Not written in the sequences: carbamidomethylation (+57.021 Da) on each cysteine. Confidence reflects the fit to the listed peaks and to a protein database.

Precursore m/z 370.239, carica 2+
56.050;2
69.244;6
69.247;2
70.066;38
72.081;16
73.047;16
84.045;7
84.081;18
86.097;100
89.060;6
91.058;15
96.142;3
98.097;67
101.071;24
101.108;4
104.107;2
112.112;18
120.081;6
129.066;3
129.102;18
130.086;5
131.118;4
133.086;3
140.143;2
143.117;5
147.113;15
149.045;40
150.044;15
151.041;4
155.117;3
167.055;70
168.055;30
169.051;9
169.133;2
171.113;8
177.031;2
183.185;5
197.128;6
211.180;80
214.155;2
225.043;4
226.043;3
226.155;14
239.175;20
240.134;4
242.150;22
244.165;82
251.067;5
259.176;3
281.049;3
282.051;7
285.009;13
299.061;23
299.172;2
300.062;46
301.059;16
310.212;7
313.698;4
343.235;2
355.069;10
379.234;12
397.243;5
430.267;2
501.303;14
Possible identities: {"(+26.02)-LVASVPK": "90%"}
Share of listed intensity explained: 51%
Backbone bonds with an ion: 5 of 6
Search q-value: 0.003
Marked peaks: {"70.066": "immonium P", "72.081": "immonium V", "84.081": "immonium K-NH3", "86.097": "immonium L/I", "101.108": "immonium K", "112.112": "a1", "129.102": "y1-H2O", "130.086": "y1-NH3", "143.117": "int. VA-CO", "147.113": "y1", "169.133": "int. VP-CO", "171.113": "int. VA", "197.128": "int. VP", "211.180": "a2", "226.155": "y2-H2O", "239.175": "b2", "242.150": "y5-H2O^2+", "244.165": "y2", "310.212": "b3", "343.235": "y3", "379.234": "b4-H2O", "397.243": "b4", "430.267": "y4", "501.303": "y5"}

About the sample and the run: Proteins were digested with trypsin. Acquisition details: instrument Q Exactive, fragmentation HCD.